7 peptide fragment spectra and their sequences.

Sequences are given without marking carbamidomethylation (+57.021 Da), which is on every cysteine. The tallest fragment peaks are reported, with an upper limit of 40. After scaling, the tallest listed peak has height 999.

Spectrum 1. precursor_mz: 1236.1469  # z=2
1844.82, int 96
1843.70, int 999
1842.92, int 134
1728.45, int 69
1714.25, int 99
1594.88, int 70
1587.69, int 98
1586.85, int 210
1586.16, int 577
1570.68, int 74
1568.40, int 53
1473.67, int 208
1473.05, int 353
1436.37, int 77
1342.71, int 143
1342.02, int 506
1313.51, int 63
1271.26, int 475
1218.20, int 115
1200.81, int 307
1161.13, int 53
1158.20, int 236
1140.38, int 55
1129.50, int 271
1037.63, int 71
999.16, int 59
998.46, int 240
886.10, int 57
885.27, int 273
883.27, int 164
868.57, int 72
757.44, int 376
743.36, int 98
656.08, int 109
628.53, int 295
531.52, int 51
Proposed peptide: (ac)-AAAAVMVSSASGLLAMLQEPAAELK
P(correct): 90%
Other contenders: none
Molecular formula: C107H183N27O35S2; Theoretical neutral mass: 2470.2811 Da; Mass error: -0.8 ppm; Explained intensity: 62%
Ion assignments: 531.52 = y5; 628.53 = y6; 757.44 = y7; 885.27 = y8; 998.46 = y9; 1129.50 = y10; 1200.81 = y11; 1313.51 = y12; 1570.68 = y15; 656.08 = b7; 743.36 = b8; 1158.20 = b13; 1342.71 = b15; 1473.67 = b16; 1586.85 = b17; 1843.70 = b19; 868.57 = y8-NH3; 883.27 = b10-H2O; 1140.38 = b13-H2O; 886.10 = y8 M+1; 1587.69 = b17 M+1; 1844.82 = b19 M+1

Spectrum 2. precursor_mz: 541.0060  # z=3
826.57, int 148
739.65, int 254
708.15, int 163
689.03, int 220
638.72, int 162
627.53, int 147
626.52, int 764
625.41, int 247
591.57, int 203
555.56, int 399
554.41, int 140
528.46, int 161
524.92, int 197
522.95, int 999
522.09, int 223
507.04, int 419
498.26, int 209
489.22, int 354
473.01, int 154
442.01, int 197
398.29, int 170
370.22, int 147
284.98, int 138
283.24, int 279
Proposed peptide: AANLALAGLSLAPLVVK
P(correct): 90%
Other contenders: none
Molecular formula: C75H133N19O20; Theoretical neutral mass: 1619.9974 Da; Mass error: -0.8 ppm; Explained intensity: 49%
Ion assignments: 555.56 = y5; 626.52 = y6; 739.65 = y7; 826.57 = y8; 370.22 = b4; 554.41 = b6; 625.41 = b7; 398.29 = b9^2; 442.01 = b10^2; 489.22 = b11-H2O^2; 524.92 = b12-H2O^2; 627.53 = y6 M+1

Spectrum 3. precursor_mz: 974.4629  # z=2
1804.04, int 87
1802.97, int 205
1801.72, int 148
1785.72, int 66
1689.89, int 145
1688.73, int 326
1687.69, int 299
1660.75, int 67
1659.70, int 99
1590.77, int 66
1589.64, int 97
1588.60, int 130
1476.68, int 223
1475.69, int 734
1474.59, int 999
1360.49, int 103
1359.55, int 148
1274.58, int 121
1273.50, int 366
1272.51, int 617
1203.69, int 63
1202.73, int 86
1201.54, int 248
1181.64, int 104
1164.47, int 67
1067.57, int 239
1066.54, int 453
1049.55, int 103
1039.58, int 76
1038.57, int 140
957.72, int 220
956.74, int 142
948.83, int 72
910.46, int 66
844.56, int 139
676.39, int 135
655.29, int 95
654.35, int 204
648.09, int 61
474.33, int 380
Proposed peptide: (pyro)-QWLNEIDRYASDNVNK
P(correct): 99%
Other contenders: none
Molecular formula: C85H126N24O29; Theoretical neutral mass: 1946.9123 Da; Mass error: -0.5 ppm; Explained intensity: 82%
Ion assignments: 474.33 = y4; 676.39 = y6; 910.46 = y8; 1066.54 = y9; 1181.64 = y10; 648.09 = y11^2; 654.35 = b5; 1038.57 = b8; 1201.54 = b9; 1272.51 = b10; 1359.55 = b11; 1474.59 = b12; 1588.60 = b13; 1687.69 = b14; 844.56 = b14^2; 1801.72 = b15; 1049.55 = y9-NH3; 1164.47 = y10-NH3; 1659.70 = a14; 655.29 = b5 M+1; 1039.58 = b8 M+1; 1067.57 = y9 M+1; 1202.73 = b9 M+1; 1273.50 = b10 M+1; 1360.49 = b11 M+1; 1475.69 = b12 M+1; 1589.64 = b13 M+1; 1688.73 = b14 M+1

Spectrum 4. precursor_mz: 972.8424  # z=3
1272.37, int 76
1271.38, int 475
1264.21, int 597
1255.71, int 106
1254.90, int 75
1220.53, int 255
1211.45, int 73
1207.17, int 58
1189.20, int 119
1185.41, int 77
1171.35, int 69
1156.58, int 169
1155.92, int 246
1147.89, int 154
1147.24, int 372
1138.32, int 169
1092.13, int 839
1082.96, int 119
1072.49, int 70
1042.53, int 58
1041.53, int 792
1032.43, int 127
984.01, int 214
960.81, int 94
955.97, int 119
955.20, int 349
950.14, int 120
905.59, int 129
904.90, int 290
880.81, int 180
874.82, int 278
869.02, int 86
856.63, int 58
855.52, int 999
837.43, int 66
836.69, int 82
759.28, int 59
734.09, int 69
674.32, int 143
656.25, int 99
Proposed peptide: LYLSEQTDGTVPNTLVIANCEVVKPR
P(correct): 90%
Other contenders: none
Molecular formula: C127H210N34O42S; Theoretical neutral mass: 2915.5063 Da; Mass error: -0.3 ppm; Explained intensity: 61%
Ion assignments: 1072.49 = y9; 855.52 = y15^2; 904.90 = y16^2; 955.20 = y17^2; 984.01 = y18^2; 1041.53 = y19^2; 1092.13 = y20^2; 1155.92 = y21^2; 1220.53 = y22^2; 1264.21 = y23^2; 880.81 = y24^3; 1147.24 = y21-H2O^2

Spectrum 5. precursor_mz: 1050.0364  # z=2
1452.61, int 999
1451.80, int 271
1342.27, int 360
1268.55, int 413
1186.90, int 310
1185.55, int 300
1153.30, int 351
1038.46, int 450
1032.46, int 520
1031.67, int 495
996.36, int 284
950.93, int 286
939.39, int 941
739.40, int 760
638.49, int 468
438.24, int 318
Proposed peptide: ASNFNIALDDVSITSLSFGK
P(correct): 90%
Other contenders: none
Molecular formula: C93H147N23O32; Theoretical neutral mass: 2098.0582 Da; Mass error: -0.0 ppm; Explained intensity: 62%
Ion assignments: 438.24 = y4; 638.49 = y6; 739.40 = y7; 939.39 = y9; 1038.46 = y10; 1153.30 = y11; 1268.55 = y12; 1452.61 = y14

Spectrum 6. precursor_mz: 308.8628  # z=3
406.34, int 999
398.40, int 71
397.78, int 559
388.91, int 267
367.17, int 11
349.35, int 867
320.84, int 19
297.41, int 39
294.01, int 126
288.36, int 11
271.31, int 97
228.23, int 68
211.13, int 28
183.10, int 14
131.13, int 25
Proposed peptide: INGVPIRR
P(correct): 99%
Other contenders: none
Molecular formula: C40H73N15O10; Theoretical neutral mass: 923.5665 Da; Mass error: +0.1 ppm; Explained intensity: 64%
Ion assignments: 349.35 = y6^2; 406.34 = y7^2; 228.23 = b2; 211.13 = b2-NH3; 271.31 = y4^2 or y7^3

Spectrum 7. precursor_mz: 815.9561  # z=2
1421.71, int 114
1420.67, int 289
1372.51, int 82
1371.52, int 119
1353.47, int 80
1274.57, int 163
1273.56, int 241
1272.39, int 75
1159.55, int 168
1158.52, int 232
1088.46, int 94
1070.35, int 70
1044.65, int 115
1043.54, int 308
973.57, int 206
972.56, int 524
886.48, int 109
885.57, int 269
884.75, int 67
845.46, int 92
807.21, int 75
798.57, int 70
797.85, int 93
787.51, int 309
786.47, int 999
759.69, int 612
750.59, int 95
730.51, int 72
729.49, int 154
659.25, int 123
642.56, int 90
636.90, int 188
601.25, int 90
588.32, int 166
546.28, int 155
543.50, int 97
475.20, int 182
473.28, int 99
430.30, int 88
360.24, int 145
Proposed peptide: LPFDDASVGSVLAVIK
P(correct): 99%
Other contenders: none
Molecular formula: C75H123N17O23; Theoretical neutral mass: 1629.8978 Da; Mass error: -0.1 ppm; Explained intensity: 85%
Ion assignments: 430.30 = y4; 543.50 = y5; 642.56 = y6; 729.49 = y7; 786.47 = y8; 885.57 = y9; 972.56 = y10; 1043.54 = y11; 1158.52 = y12; 1273.56 = y13; 1420.67 = y14; 759.69 = y15^2; 473.28 = b4; 588.32 = b5; 659.25 = b6; 845.46 = b8; 1088.46 = b11; 1272.39 = b13; 1371.52 = b14; 750.59 = y15-H2O^2; 1070.35 = b11-H2O; 1353.47 = b14-H2O; 730.51 = y7 M+1; 787.51 = y8 M+1; 886.48 = y9 M+1; 973.57 = y10 M+1; 1044.65 = y11 M+1; 1159.55 = y12 M+1; 1274.57 = y13 M+1; 1372.51 = b14 M+1; 1421.71 = y14 M+1

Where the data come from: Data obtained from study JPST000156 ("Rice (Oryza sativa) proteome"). The sample originates from Oryza sativa. Shotgun proteogenomics of undifferentiated cultured rice cells to build a proteome database that maps peptides to the rice genome and finds novel gene features. Tryptic digests were analysed unfractionated or after strong cation exchange or isoelectric focusing fractionation. Tryptic digests of cultured rice cell proteins, optionally fractionated by SCX or IEF; nanoLC-MS/MS on an LTQ Orbitrap hybrid ion trap-orbitrap. Digest: trypsin. The peptides were measured on LTQ Orbitrap. Fragment tolerance: 0.5 m/z.